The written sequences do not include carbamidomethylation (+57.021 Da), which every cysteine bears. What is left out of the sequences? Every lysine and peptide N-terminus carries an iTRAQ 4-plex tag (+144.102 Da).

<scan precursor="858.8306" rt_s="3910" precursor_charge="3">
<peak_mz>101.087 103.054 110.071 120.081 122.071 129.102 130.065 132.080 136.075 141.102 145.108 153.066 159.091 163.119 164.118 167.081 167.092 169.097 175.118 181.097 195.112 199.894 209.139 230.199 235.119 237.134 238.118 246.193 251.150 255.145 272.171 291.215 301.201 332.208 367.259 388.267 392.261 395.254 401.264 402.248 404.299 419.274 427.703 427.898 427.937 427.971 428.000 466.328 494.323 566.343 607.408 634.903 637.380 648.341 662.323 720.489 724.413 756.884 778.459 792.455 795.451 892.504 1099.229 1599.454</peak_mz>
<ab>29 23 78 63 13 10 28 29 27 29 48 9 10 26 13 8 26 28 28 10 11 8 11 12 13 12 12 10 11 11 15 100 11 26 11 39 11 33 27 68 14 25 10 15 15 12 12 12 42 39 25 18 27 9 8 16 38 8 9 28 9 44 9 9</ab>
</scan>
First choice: LHVLLFKEEGEVPASAFQK
How sure: firm
Lower-ranked matches: none found
Formula: C112[13C]9H192N27[15N]3O31 | Calculated mass: 2573.4583 Da | Mass error: +4.5 ppm | Matched intensity: 58% | Bond coverage: 13 of 18 | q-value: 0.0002 | Taxon: Homo sapiens
Matched peaks: 291.215 is y1, 419.274 is y2, 566.343 is y3, 637.380 is y4, 724.413 is y5, 795.451 is y6, 892.504 is y7, 395.254 is b2, 494.323 is b3, 607.408 is b4, 720.489 is b5, 634.903 is b8^2, 792.455 is b11^2, 401.264 is y2-H2O, 402.248 is y2-NH3, 230.199 is a1, 367.259 is a2, 466.328 is a3, 141.102 is int(PA-CO), 169.097 is int(PA), 209.139 is int(HV-CO), 237.134 is int(HV), 110.071 is immonium H, 120.081 is immonium F, 145.108 is intact tag

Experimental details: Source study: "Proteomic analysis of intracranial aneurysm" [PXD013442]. Sample: Homo sapiens. Sample conditions: material: brain vessel tissue; groups in itraq mix: control and three intracranial aneurysm subgroups (pooled). For digestion, trypsin was used. Spectra were acquired by HCD fragmentation; the instrument was LTQ Orbitrap.